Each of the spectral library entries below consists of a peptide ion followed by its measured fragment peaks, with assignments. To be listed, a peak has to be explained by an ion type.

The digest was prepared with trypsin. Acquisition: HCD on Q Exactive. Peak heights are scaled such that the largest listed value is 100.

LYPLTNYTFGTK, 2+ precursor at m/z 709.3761
120.081:22.6 imm F, 129.103:31.7 y1-H2O, 130.087:10.6 y1-NH3, 136.076:100.0 imm Y, 147.113:25.0 y1,
183.150:83.5 internal PL-CO, 187.144:7.8 internal LT-CO, 197.129:12.0 internal LT-H2O, 211.144:36.5 internal PL, 215.139:12.1 internal LT,
216.098:7.2 internal TN, 249.160:54.9 a2, 277.155:10.1 b2, 305.183:16.2 y3, 312.192:9.8 internal PLT,
379.162:6.1 internal TNY, 452.251:22.7 y4, 553.298:22.1 y5, 562.293:9.7 y10-H2O++, 716.363:15.1 y6,
830.406:15.0 y7, 913.441:8.4 y8-H2O, 931.452:54.5 y8, 1044.536:24.8 y9, 1141.591:14.4 y10
Match confidence: almost certain, 99%

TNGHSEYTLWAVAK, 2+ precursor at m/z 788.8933
110.072:52.8 imm H, 129.103:90.8 y1-H2O, 130.087:42.5 y1-NH3, 136.076:41.6 imm Y, 147.113:65.0 y1,
159.092:100.0 imm W, 167.093:15.6 internal GH-CO, 187.144:12.5 internal TL-CO, 195.088:12.7 internal GH, 197.129:17.4 internal TL-H2O,
200.140:17.7 y2-H2O, 201.124:36.6 y2-NH3, 215.139:15.9 internal TL, 216.098:11.0 b2, 218.150:52.9 y2,
258.124:12.5 internal WA, 317.218:31.1 y3, 382.183:15.3 a4, 388.256:19.4 y4, 410.179:15.4 b4,
574.335:14.9 y5, 595.268:10.9 b10++, 780.378:10.4 prec-NH3++, 872.356:27.2 b8-H2O, 890.365:12.3 b8,
951.533:11.0 y8, 985.439:25.7 b9-H2O, 986.429:12.0 b9-NH3, 1003.446:30.4 b9, 1080.578:12.2 y9,
1167.608:19.9 y10, 1260.572:18.7 b11
Match confidence: almost certain, 99%

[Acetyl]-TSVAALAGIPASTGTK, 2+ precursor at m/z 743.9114
129.103:12.7 y1-H2O, 130.087:3.7 y1-NH3, 143.118:3.2 internal VA-CO, 147.113:8.1 y1, 157.134:2.6 internal AL-CO,
159.113:5.3 internal SV-CO, 169.097:5.5 internal PA, 171.113:3.7 internal VA, 185.129:2.9 internal AL, 187.108:5.4 internal SV,
213.087:12.7 b2-H2O, 242.151:5.1 internal VAA, 248.161:3.0 y2, 256.129:4.8 internal PAS, 258.145:6.7 internal SVA,
268.166:2.7 internal GIP, 302.172:6.8 a3, 305.182:7.7 y3, 312.156:31.4 b3-H2O, 313.188:2.5 internal ALAG,
329.182:3.6 internal SVAA, 330.166:48.1 b3, 357.177:3.6 internal PAST, 383.192:3.8 b4-H2O, 401.204:100.0 b4,
406.230:12.1 y4, 454.230:3.1 b5-H2O, 472.241:56.3 b5, 475.252:3.1 y5-H2O, 493.262:15.4 y5,
515.246:2.8 internal PASTGT, 564.299:3.0 y6, 585.325:12.5 b6, 643.343:10.8 y7-H2O, 656.363:3.7 b7,
661.353:83.2 y7, 774.436:9.3 y8, 831.458:27.0 y9, 902.495:21.2 y10, 1015.581:6.4 y11,
1086.623:3.7 y12
Match confidence: almost certain, 99%

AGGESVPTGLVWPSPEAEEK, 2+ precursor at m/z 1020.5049
159.092:5.0 imm W, 171.113:7.8 internal GL, 186.088:9.4 b3, 187.072:12.5 internal GE, 199.108:7.0 internal PT,
227.103:5.1 internal PE, 238.119:5.6 internal PTG-H2O, 244.093:12.3 internal GGE, 256.093:5.1 internal GES-H2O, 256.129:9.4 internal PTG,
258.145:6.6 y2-H2O, 274.104:8.3 internal GES, 276.155:5.6 y2, 287.135:6.9 a4, 298.140:12.3 internal PEA,
315.130:14.3 b4, 369.214:25.7 internal PTGL, 384.152:8.1 b5-H2O, 387.188:4.5 y3-H2O, 402.162:5.7 b5,
411.188:7.0 internal PSPE, 427.182:7.3 internal PEAE, 468.282:24.4 internal PTGLV, 476.236:14.4 y4, 483.221:10.5 b6-H2O,
556.226:6.7 internal PEAEE, 611.267:9.2 internal PSPEAE, 654.363:12.6 internal PTGLVW, 684.321:4.6 y6-H2O, 702.331:57.3 y6,
789.365:12.0 y7, 868.406:6.8 y8-H2O, 886.416:100.0 y8, 1054.483:6.3 y9-H2O, 1072.495:52.2 y9,
1171.563:12.6 y10, 1341.667:6.2 y12, 1539.772:33.8 y14
Match confidence: almost certain, 99%

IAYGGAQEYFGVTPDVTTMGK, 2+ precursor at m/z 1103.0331
186.088:20.8 internal GGA, 204.135:29.3 y2, 257.125:14.1 internal GAQ, 278.114:16.7 internal YGG, 312.156:25.8 internal PDV,
335.175:27.7 y3, 349.151:15.6 internal AYGG, 405.214:34.7 b4, 413.204:16.2 internal VTPD, 436.223:27.7 y4,
537.272:55.2 y5, 636.340:37.4 y6, 790.370:16.6 b8, 848.420:100.0 y8, 949.469:50.6 y9,
1048.537:14.5 y10, 1105.558:48.2 y11, 1252.624:23.0 y12, 1415.688:24.0 y13
Match confidence: almost certain, 99%

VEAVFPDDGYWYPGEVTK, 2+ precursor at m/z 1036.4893
143.118:10.2 internal AV-CO, 147.113:4.9 y1, 155.082:4.6 internal PG, 159.092:6.0 imm W, 171.113:6.6 internal AV,
201.087:11.1 internal EA, 201.124:21.9 a2, 213.087:4.2 internal PD, 219.150:12.8 internal VF-CO, 229.119:68.2 b2,
230.150:3.2 y2-H2O, 247.145:10.1 internal VF, 248.161:7.8 y2, 282.145:7.1 b3-H2O, 284.125:17.4 internal PGE,
300.156:96.0 b3, 318.182:6.5 internal AVF, 328.114:10.9 internal PDD, 336.120:4.4 internal DGY, 347.229:7.8 y3,
371.229:16.2 a4, 383.193:15.8 internal PGEV, 385.136:5.8 internal PDDG, 399.224:10.1 b4, 407.172:3.6 internal GYW,
447.224:12.5 internal EAVF, 475.184:3.2 internal FPDD, 484.239:6.5 internal PGEVT, 533.294:4.8 y5, 548.200:9.8 internal PDDGY,
612.336:8.7 y6-H2O, 630.347:100.0 y6, 734.278:11.4 internal PDDGYW, 793.410:28.9 y7, 979.492:9.7 y8,
1199.572:7.3 y10, 1314.603:6.3 y11, 1429.630:3.2 y12, 1526.680:18.9 y13, 1673.750:5.3 y14
Match confidence: almost certain, 99%